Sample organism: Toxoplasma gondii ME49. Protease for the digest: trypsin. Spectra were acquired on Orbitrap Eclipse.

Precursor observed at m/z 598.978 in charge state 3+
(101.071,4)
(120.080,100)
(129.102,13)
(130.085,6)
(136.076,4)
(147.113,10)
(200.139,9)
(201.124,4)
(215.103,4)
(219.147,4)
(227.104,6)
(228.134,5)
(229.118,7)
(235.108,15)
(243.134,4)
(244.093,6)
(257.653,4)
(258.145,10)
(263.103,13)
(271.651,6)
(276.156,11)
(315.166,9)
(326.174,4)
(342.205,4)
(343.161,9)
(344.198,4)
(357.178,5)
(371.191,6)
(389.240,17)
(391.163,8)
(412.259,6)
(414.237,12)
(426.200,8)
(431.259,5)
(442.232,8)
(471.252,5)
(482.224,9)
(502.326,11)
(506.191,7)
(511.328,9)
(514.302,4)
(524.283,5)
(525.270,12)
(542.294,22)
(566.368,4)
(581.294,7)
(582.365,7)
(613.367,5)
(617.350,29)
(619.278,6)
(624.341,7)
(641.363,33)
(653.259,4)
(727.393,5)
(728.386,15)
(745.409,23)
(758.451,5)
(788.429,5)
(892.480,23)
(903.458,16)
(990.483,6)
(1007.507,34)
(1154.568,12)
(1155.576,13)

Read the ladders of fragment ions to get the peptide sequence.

Precursor neutral mass is 1793.912 Da (m/z 598.978, charge state 3+).

The y ions, taken from the C-terminus, build up from water plus a proton (19.018):
y1 147.113: +128.095 = K
y2 276.156: +129.043 = E
y3 389.240: +113.084 = L/I
y4 502.326: +113.086 = L/I
y5 617.350: +115.024 = D
y6 745.409: +128.059 = Q
y7 892.480: +147.071 = F
y8 1007.507: +115.027 = D
y9 1154.568: +147.061 = F
Remainder from the last y ion to MH+: 640.35 = a gap that this step does not resolve

b ions read from the N-terminal end; the starting point is a proton (1.007):
b2 200.139: +199.132 = possibly A + K
b3 315.166: +115.027 = D
b4 414.237: +99.071 = V
b5 542.294: +128.057 = Q
b6 641.363: +99.069 = V
b7 788.429: +147.066 = F
b8 903.458: +115.029 = D

Together the steps give [199.132]DVQVFDFQDLLEK, with each open stretch written as its mass. L stands for leucine or isoleucine, which have the same mass.

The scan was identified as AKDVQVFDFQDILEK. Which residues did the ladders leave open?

199.132: AK, 199.132 by calculation
Its calculated mass is 1793.920 Da, and the precursor gives 1793.912.

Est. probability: 90%
Matched peaks: y1 at 147.113, y2 at 276.156, y3 at 389.240, y4 at 502.326, y5 at 617.350, y6 at 745.409, y7 at 892.480, y8 at 1007.507, y9 at 1154.568, b2 at 200.139, b3 at 315.166, b4 at 414.237, b5 at 542.294, b5^2+ at 271.651, b6 at 641.363, b7 at 788.429, b8 at 903.458, y1-H2O at 129.102, y1-NH3 at 130.085, y2-H2O at 258.145, y6-H2O at 727.393, y6-NH3 at 728.386, y8-NH3 at 990.483, b5-H2O at 524.283, b5-NH3 at 525.270, b6-NH3 at 624.341, a5 at 514.302, a6 at 613.367, int. DI-CO at 201.124, int. DV at 215.103, int. VQ at 228.134, int. DI at 229.118, int. FD-CO at 235.108, int. LE at 243.134, int. QD at 244.093, int. FD at 263.103, int. DIL at 342.205, int. DVQ at 343.161, int. QDI at 357.178, int. DFQ at 391.163, int. DVQV at 442.232, int. DFQD at 506.191, immonium Q at 101.071, immonium F at 120.080, y9 isotope at 1155.576